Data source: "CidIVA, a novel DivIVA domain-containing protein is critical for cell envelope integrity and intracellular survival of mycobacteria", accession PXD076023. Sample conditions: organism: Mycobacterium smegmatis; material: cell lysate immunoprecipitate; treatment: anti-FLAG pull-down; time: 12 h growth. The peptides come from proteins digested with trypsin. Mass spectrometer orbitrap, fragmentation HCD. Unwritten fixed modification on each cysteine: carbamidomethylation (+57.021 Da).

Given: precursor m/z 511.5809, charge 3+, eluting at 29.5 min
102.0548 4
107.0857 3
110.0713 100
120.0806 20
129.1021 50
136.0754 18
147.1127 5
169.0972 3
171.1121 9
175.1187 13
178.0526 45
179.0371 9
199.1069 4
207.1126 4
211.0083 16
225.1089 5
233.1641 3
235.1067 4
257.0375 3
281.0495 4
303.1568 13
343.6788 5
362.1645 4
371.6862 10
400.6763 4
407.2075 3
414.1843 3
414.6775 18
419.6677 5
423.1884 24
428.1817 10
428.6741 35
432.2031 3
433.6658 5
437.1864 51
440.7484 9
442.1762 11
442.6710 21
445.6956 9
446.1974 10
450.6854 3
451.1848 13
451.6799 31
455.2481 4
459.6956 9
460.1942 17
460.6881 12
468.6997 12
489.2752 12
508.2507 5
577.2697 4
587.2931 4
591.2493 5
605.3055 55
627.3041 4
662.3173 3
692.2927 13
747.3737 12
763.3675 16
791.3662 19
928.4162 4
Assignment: DFRGDTVHPTTMR - 0.99
Mods: none
Molecular formula: C64H101N21O21S
Monoisotopic mass: 1531.7202 Da
Explained intensity: 35%
Backbone bonds with an ion: 7 of 12
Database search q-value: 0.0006
Neutral mass: 1531.721 Da
Fragment matches: imm(H) (110.0713), imm(F) (120.0806), y_1 (175.1187), a_2 (235.1067), y_5²⁺ (303.1568), y_6²⁺ (371.6862), y_3 (407.2075), y_4 (508.2507), y_5-H2O (587.2931), b_5 (591.2493), y_5 (605.3055), y_11-NH3²⁺ (627.3041), b_6 (692.2927), a_7 (763.3675), b_7 (791.3662), b_8 (928.4162)